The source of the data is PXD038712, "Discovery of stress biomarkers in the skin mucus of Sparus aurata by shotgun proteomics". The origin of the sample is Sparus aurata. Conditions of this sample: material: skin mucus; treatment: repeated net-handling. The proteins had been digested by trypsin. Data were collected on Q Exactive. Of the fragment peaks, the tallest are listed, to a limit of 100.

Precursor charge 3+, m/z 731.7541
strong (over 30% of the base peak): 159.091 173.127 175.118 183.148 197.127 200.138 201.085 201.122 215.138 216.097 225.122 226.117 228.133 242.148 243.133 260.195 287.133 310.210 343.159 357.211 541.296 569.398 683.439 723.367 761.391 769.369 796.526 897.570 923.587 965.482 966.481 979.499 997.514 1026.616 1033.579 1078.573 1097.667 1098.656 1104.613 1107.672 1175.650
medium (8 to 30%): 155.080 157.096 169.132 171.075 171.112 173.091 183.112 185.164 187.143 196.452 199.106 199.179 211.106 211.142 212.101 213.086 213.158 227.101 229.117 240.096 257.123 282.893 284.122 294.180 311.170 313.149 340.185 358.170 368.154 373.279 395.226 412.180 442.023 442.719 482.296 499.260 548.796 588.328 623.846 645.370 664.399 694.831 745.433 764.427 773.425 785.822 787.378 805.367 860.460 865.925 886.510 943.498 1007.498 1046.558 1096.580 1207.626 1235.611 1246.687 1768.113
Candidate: ELGTKEEPLVAETINPVLIK (confidence 99%)
Modified residues: none
Formula: C99H169N23O32
Calculated mass: 2192.2304 Da
Mass error: +4.6 ppm
Explained intensity: 28%
Backbone bonds with an ion: 12 of 19
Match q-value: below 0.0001
Organism: Sparus aurata
Precursor neutral mass: 2192.240 Da
Interpreted peaks: 187.14 = y3(2+), 215.14 = a2, 225.12 = b2-H2O, 243.13 = b2, 260.20 = y2, 310.21 = int(PLV), 311.17 = int(NPV), 340.19 = int(EPL), 373.28 = y3, 442.72 = b8(2+), 499.26 = b9(2+), 548.80 = b10(2+), 569.40 = y5, 683.44 = y6, 769.37 = b7-H2O, 787.38 = b7, 796.53 = y7, 897.57 = y8, 979.50 = b9-H2O, 997.51 = b9, 1026.62 = y9, 1078.57 = b10-H2O, 1096.58 = b10
Likely interfering peptide: TNAAAFLQHLTFK (2+), giving 216.10 = b2, 287.13 = b3, 294.18 = y2, 358.17 = b4, 395.23 = y3, 645.37 = y5, 773.43 = y6, 886.51 = y7, 1033.58 = y8, 1104.61 = y9, 1175.65 = y10, 1246.69 = y11